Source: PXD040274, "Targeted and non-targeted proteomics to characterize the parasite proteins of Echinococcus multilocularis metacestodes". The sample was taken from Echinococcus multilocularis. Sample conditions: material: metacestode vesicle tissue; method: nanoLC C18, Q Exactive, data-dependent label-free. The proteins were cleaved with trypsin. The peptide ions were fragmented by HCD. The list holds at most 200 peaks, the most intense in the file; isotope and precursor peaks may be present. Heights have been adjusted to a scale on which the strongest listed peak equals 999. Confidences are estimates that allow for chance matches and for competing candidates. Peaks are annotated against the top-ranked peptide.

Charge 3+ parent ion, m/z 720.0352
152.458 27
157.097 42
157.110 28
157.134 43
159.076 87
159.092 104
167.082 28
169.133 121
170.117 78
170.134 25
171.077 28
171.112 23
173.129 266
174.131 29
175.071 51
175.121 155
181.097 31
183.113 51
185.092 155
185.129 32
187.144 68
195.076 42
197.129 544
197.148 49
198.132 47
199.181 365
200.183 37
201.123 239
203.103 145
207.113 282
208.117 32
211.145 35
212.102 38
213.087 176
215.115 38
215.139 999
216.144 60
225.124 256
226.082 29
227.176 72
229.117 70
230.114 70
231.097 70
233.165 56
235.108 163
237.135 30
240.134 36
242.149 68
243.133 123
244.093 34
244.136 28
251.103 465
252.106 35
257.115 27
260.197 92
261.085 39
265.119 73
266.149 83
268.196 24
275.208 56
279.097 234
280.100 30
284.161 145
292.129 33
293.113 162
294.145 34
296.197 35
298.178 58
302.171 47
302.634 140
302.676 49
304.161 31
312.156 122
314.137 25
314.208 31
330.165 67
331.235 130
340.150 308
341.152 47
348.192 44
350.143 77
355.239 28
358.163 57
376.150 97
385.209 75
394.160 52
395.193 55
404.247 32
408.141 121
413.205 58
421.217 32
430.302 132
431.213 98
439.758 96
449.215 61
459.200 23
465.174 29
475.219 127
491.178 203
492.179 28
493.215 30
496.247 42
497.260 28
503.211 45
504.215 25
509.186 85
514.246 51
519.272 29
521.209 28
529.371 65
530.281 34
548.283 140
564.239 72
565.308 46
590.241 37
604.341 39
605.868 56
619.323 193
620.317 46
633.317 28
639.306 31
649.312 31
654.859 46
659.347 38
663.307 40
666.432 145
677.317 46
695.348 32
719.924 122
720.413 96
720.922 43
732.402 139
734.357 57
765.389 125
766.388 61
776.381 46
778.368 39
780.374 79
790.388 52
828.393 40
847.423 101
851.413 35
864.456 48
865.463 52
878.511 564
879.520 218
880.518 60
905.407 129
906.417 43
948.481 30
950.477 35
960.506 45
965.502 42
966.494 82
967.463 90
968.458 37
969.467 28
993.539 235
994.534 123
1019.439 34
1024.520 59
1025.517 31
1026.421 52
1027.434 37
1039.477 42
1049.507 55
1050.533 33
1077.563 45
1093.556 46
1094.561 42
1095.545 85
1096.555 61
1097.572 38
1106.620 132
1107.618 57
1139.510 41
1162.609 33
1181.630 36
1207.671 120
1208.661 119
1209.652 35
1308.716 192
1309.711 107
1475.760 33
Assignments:
260.197	y2 +IK
331.235	y3 +A
430.302	y4 +V
529.371	y5 +V
666.432	y6 +H
878.511	y8 +PD
439.758	y8²⁺
993.539	y9 +D
1106.620	y10 +L
1207.671	y11 +T
604.341	y11²⁺
1308.716	y12 +T
654.859	y12²⁺
243.133	b2 +EI
358.163	b3 +D
314.208	y3-NH3
225.124	b2-H2O
340.150	b3-H2O
503.211	b4-H2O
215.139	a2
330.165	a3
284.161	internal-TVT-H2O
302.171	internal-TVT
350.143	internal-PDH
376.150	internal-YET-H2O
394.160	internal-YET
408.141	internal-DYE
431.213	internal-ETVT
449.215	internal-PDHV
465.174	internal-DPDH
509.186	internal-DYET
548.283	internal-PDHVV
619.323	internal-PDHVVA
216.144	a2 isotope
244.136	b2 isotope
341.152	b3-H2O isotope
504.215	b4-H2O isotope
879.520	y8 isotope
880.518	y8 2nd isotope
994.534	y9 isotope
1107.618	y10 isotope
1309.711	y12 isotope
Ranked matches:
- EIDYETVTTLDPDHVVAIK (confidence 99%)
Matched intensity: 36%; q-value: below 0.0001; Taxon: Echinococcus multilocularis; Order not fixed by the main ion series: E1-I2, Y4-V7, P12-D13, I18-K19